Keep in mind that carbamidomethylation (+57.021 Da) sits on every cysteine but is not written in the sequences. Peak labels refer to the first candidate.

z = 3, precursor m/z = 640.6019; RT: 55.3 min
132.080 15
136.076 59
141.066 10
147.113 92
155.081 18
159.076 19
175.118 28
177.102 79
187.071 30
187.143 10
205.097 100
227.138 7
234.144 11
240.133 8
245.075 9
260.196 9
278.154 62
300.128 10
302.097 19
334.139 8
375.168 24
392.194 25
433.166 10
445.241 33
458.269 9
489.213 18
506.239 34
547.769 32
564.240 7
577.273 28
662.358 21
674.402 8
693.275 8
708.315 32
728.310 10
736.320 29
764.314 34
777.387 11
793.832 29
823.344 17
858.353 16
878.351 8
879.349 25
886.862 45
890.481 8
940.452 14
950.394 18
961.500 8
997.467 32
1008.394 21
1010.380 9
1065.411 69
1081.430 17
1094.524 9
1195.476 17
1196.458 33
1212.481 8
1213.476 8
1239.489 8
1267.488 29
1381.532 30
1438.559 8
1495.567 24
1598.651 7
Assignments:
* 147.113 = y1
* 278.154 = y2
* 392.194 = y3
* 506.239 = y4
* 577.273 = y5
* 708.315 = y6
* 823.344 = y7
* 736.320 = y12++
* 793.832 = y13++
* 858.353 = y14++
* 886.862 = y15++
* 205.097 = b2
* 334.139 = b3
* 1212.481 = b10
* 375.168 = y3-NH3
* 489.213 = y4-NH3
* 950.394 = b8-H2O
* 177.102 = a2
* 159.076 = GE-CO internal
* 187.071 = GE internal
* 245.075 = ED internal
* 300.128 = ANN internal
* 302.097 = GED internal
* 564.240 = RYED internal
* 136.076 = Imm-Y
* 1213.476 = b10 M+1
Assignment: FGEDAERYEDMANNMK (99%)
Modified residues: none | Elemental formula: C79H118N22O30S2 | Calculated monoisotopic mass: 1918.7826 Da | Error: +0.7 ppm | Bonds covered: 11 of 15 | Protein: 14-3-3 domain-containing protein (DPMN_086258, A0A9D3YH81) | Measured neutral mass: 1918.784 Da

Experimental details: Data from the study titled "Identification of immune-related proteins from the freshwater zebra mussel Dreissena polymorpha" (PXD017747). Origin (species): Dreissena polymorpha. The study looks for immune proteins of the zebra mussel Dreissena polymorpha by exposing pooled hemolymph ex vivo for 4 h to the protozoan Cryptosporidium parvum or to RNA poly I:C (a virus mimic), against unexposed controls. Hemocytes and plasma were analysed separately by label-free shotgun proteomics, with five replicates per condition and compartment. Proteolytic enzyme: trypsin. The peptides were measured on Q Exactive HF.